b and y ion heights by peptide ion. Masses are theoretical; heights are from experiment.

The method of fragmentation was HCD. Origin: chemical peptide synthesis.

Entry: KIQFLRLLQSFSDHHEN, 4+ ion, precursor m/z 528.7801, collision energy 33
1100.44 (0.02) y9
1012.67 (0.07) b8
972.38 (0.14) y8
935.96 (0.09) y15++
885.35 (0.11) y7
871.93 (0.25) y14++
857.48 (0.18) b14++
798.40 (0.09) y13++
788.95 (0.14) b13++
738.28 (0.86) y6
731.43 (0.04) b12++
687.92 (0.09) b11++
662.01 (0.19) y16+++
660.69 (0.12) b16+++
651.25 (0.28) y5
617.67 (0.14) b15+++
614.38 (1.00) b10++
581.63 (0.07) y14+++
571.99 (0.02) b14+++
570.87 (0.68) b9++
550.72 (0.02) y9++
536.22 (0.51) y4
517.31 (0.05) b4
506.84 (0.79) b8++
487.96 (0.04) b12+++
486.69 (0.12) y8++
450.29 (0.28) b7++
443.18 (0.16) y7++
399.16 (0.56) y3
393.75 (0.14) b6++
380.91 (0.04) b9+++
370.24 (0.07) b3
369.64 (0.33) y6++
326.13 (0.11) y5++
268.61 (0.23) y4++
262.10 (0.09) y2
242.19 (0.14) b2
133.06 (0.86) y1

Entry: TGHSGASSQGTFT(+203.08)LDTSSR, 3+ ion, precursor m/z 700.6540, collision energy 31
1118.49 (0.10) b12
971.42 (0.28) b11
813.35 (0.50) b9
685.29 (0.08) b8
678.34 (0.65) y6
644.31 (0.09) y10++
598.26 (0.37) b7
565.26 (0.76) y5
511.23 (0.48) b6
486.21 (0.06) b11++
450.23 (1.00) y4
440.19 (0.18) b5
383.17 (0.47) b4
349.18 (0.08) y3
296.14 (0.82) b3
175.12 (0.08) y1

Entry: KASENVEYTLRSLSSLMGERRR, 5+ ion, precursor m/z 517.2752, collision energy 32
758.37 (0.05) b7
723.05 (0.03) y18+++
685.04 (0.06) y17+++
673.39 (0.02) y5
652.01 (0.68) y16+++
646.35 (0.45) y11++
629.33 (0.18) b6
609.00 (1.00) y15+++
602.83 (0.02) y10++
554.65 (0.38) y14+++
546.29 (0.10) y9++
530.26 (0.25) b5
520.96 (0.10) y13+++
502.77 (0.05) y8++
483.27 (0.03) y12+++
459.26 (0.03) y7++
416.21 (0.11) b4
402.72 (0.05) y6++
364.53 (0.01) y9+++
287.17 (0.03) b3
265.63 (0.01) b5++
244.16 (0.06) y3++
200.14 (0.04) b2
175.12 (0.22) y1

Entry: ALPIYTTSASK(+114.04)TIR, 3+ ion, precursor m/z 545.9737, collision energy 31
1241.65 (0.64) y10
1078.59 (0.49) y9
977.54 (0.68) y8
876.49 (0.69) y7
789.46 (0.53) y6
726.40 (0.88) y12++
718.42 (1.00) y5
677.87 (0.11) y11++
631.39 (0.37) y4
621.33 (0.81) y10++
539.80 (0.20) y9++
489.27 (0.23) y8++
438.75 (0.12) y7++
395.23 (0.20) y6++
389.25 (0.72) y3
359.71 (0.47) y5++
316.20 (0.16) y4++
288.20 (0.21) y2
282.18 (0.05) b3
185.13 (0.60) b2
175.12 (0.32) y1

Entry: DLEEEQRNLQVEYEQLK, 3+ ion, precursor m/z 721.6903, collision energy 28
1255.59 (0.10) b10
1149.61 (0.02) y9
1127.53 (0.19) b9
1036.53 (0.23) y8
1014.45 (0.21) b8
967.98 (1.00) y15++
908.47 (0.75) y7
903.46 (0.94) y14++
900.41 (0.10) b7
838.93 (0.54) y13++
809.40 (0.65) y6
774.41 (0.31) y12++
710.38 (0.23) y11++
680.36 (0.46) y5
677.83 (0.08) b11++
628.30 (0.17) b10++
616.25 (0.04) b5
575.31 (0.04) y9++
564.27 (0.27) b9++
518.77 (0.02) y8++
517.30 (0.12) y4
507.73 (0.21) b8++
487.20 (0.12) b4
454.74 (0.06) y7++
450.71 (0.04) b7++
388.26 (0.10) y3
358.16 (0.29) b3
260.20 (0.19) y2
229.12 (0.79) b2
147.11 (0.19) y1

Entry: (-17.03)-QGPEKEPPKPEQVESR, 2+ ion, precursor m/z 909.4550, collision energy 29
1556.76 (0.04) b14
1427.72 (0.01) b13
1295.66 (0.12) y11
1200.59 (0.02) b11
1166.62 (1.00) y10
1069.56 (0.08) y9
974.49 (0.07) b9
972.51 (0.02) y8
844.42 (0.19) y7
825.43 (0.02) y14++
749.35 (0.04) b7
712.38 (0.12) y12++
652.29 (0.58) b6
618.32 (0.03) y5
583.81 (0.17) y10++
523.25 (0.07) b5
395.16 (0.09) b4
391.19 (0.02) y3
266.11 (0.04) b3
262.15 (0.10) y2
175.12 (0.02) y1

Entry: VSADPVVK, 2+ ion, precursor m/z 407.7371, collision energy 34
715.40 (0.58) y7
628.37 (0.20) y6
569.29 (0.11) b6
557.33 (0.09) y5
470.22 (0.20) b5
442.30 (1.00) y4
373.17 (0.03) b4
345.25 (0.03) y3
246.18 (0.33) y2
187.11 (0.14) b2
147.11 (0.11) y1

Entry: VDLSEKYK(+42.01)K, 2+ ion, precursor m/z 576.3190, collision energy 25
1052.56 (0.13) y8
1005.53 (0.21) b8
937.54 (0.11) y7
835.42 (0.04) b7
824.45 (0.35) y6
737.42 (0.15) y5
608.38 (0.14) y4
526.78 (0.48) y8++
503.27 (0.05) b8++
480.28 (0.11) y3
469.27 (1.00) y7++
412.73 (0.06) y6++
328.19 (0.05) b3
317.22 (0.17) y2
215.10 (0.18) b2
147.11 (0.33) y1

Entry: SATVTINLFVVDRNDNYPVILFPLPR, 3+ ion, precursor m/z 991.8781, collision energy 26
1922.96 (0.08) b17
1759.90 (0.02) b16
1557.84 (0.02) y13
1408.28 (0.08) y24++
1400.26 (0.03) b25++
1357.76 (0.18) y23++
1328.77 (0.08) y11
1308.22 (1.00) y22++
1257.70 (0.49) y21++
1214.73 (0.05) y10
1201.16 (0.92) y20++
1145.66 (0.08) b11
1144.13 (0.29) y19++
1087.59 (0.65) y18++
1051.67 (0.77) y9
1014.06 (0.31) y17++
964.52 (0.29) y16++
961.98 (0.09) b17++
954.61 (0.09) y8
947.52 (0.03) b9
914.99 (0.18) y15++
857.48 (0.18) y14++
855.55 (0.25) y7
800.45 (0.09) b8
742.46 (0.26) y6
687.37 (0.03) b7
629.38 (0.32) y5
607.87 (0.03) y10++
573.32 (0.05) b6
526.34 (0.20) y9++
482.31 (0.28) y4
460.24 (0.14) b5
359.19 (0.08) b4
272.17 (0.06) y2
260.12 (0.29) b3
159.08 (0.09) b2

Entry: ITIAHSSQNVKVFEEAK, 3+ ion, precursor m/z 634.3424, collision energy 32
1365.70 (0.16) y12
1278.67 (0.08) y11
1191.64 (0.05) y10
1063.58 (0.08) y9
1051.55 (0.22) b10
952.48 (0.22) b9
949.54 (0.08) y8
894.47 (0.27) y16++
877.96 (0.57) b16++
850.47 (0.46) y7
843.94 (0.43) y15++
842.44 (0.19) b15++
838.44 (0.11) b8
787.40 (0.81) y14++
777.92 (0.08) b14++
751.88 (1.00) y13++
722.37 (0.54) y6
710.38 (0.05) b7
683.35 (0.57) y12++
639.86 (0.19) b12++
623.30 (0.43) y5
596.32 (0.05) y10++
536.32 (0.05) b5
476.75 (0.08) b9++
476.24 (0.11) y4
425.74 (0.11) y7++
399.26 (0.05) b4
347.19 (0.16) y3
328.22 (0.08) b3
218.15 (0.54) y2
215.14 (0.68) b2
147.11 (0.54) y1